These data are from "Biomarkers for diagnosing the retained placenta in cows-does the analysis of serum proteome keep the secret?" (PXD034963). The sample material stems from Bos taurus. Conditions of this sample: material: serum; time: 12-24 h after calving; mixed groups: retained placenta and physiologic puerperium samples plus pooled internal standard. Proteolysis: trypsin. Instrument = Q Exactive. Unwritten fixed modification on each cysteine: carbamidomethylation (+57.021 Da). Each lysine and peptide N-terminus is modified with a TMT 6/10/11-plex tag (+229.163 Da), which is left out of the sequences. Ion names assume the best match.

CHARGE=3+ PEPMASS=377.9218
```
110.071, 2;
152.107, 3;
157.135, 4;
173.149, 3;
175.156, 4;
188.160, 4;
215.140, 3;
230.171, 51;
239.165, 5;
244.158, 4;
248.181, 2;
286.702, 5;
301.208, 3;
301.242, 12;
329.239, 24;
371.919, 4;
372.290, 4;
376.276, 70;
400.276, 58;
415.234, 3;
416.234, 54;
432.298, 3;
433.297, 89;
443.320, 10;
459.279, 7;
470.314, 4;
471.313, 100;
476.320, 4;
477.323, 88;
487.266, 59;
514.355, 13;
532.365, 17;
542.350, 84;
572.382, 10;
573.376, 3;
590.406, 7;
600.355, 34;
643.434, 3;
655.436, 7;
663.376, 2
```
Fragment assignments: b3 471.313 | y2 477.323 | b4 542.350 | y1 376.276 | b2 400.276 | intact tag 230.171 | b1 329.239 | a4 514.355 | a1 301.242 | a3 443.320 | y3 590.406 | b5 655.436 | y3-H2O^2 286.702 | y2^2 239.165 | p-H2O^3 371.919 | y3-NH3 573.376 | y4-H2O 643.434 | LT internal 215.140
Sequence: VAAALTK - 99%
Modified residues: only the fixed ones | Share of listed intensity explained: 63% | Backbone bonds with an ion: 6 of 6 | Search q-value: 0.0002 | Stretches of unproven order: none